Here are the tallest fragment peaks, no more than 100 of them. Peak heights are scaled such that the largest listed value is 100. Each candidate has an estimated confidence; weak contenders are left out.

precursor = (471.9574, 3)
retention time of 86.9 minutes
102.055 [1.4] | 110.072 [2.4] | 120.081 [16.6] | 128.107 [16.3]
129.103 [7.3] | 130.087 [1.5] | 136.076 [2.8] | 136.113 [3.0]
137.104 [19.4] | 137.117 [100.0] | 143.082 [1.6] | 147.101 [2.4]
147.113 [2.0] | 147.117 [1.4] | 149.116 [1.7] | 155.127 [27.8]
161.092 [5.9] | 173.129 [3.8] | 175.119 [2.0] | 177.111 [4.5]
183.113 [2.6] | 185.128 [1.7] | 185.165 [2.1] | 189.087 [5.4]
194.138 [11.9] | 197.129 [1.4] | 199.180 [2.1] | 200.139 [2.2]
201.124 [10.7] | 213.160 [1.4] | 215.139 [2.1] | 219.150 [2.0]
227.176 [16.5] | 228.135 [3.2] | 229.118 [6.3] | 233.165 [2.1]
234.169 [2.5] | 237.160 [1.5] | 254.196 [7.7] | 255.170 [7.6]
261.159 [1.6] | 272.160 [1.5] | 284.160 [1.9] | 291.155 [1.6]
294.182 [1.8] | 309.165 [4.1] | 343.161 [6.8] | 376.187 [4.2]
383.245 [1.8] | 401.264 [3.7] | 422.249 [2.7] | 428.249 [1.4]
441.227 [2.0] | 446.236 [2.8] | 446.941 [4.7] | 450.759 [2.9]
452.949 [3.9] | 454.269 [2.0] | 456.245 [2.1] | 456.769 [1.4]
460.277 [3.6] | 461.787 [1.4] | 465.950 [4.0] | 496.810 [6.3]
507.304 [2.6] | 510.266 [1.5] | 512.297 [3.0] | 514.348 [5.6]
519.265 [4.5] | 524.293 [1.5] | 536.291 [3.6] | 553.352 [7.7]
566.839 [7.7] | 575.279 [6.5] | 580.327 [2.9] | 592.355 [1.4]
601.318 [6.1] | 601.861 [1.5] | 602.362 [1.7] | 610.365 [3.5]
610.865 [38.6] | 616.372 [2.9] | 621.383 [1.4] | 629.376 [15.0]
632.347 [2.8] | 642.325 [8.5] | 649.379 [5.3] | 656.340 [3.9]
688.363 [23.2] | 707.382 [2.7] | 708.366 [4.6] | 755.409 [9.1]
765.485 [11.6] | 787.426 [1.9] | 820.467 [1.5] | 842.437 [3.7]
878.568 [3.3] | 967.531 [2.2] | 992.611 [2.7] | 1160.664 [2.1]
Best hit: GK(+8)DLNIK(+8)DLFVK(+8), probability 99%
Mods: a heavy SILAC label on K2, a heavy SILAC label on K7 and a heavy SILAC label on K12; Molecular formula: C46[13C]18H108N10[15N]6O18; Calculated monoisotopic mass: 1412.8453 Da; Intensity explained: 55%; Backbone bonds with an ion: 11 of 11; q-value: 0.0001; Protein match: Glucose-6-phosphate isomerase (Pgi, P52029); Residues: 25-36
Fragment assignments:
ion	m/z
imm(F)	120.081
y1-H2O	137.117
y1	155.127
b2-NH3	177.111
b2	194.138
y2	254.196
b3-H2O	291.155
b3	309.165
internal DLN	343.161
internal DLF	376.187
y6++	383.245
y3	401.264
b4	422.249
b8++	450.759
y11+++	452.949
internal DLNI	456.245
p-H2O+++	465.950
y8++	496.810
b9++	507.304
internal K(+8)DLF	512.297
y4	514.348
b5-NH3	519.265
b5	536.291
y9++	553.352
y10-H2O++	601.861
y10-H2O++ isotope	602.362
y10++	610.865
a6	621.383
y5	629.376
b6-NH3	632.347
b6	649.379
y6	765.485
y7	878.568
y8	992.611
b10	1160.664

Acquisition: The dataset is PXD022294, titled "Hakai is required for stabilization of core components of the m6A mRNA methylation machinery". The specimen is from Drosophila melanogaster. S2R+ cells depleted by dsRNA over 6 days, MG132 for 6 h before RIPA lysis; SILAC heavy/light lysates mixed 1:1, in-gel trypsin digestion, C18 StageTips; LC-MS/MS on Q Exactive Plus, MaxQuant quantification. Sample details: strain: S2R+; material: cells; silac mix: Hakai knockdown (heavy) vs lacZ control knockdown (light), forward. Protease used: trypsin. The peptide ions were fragmented by HCD; the mass spectrometer was Q Exactive Plus.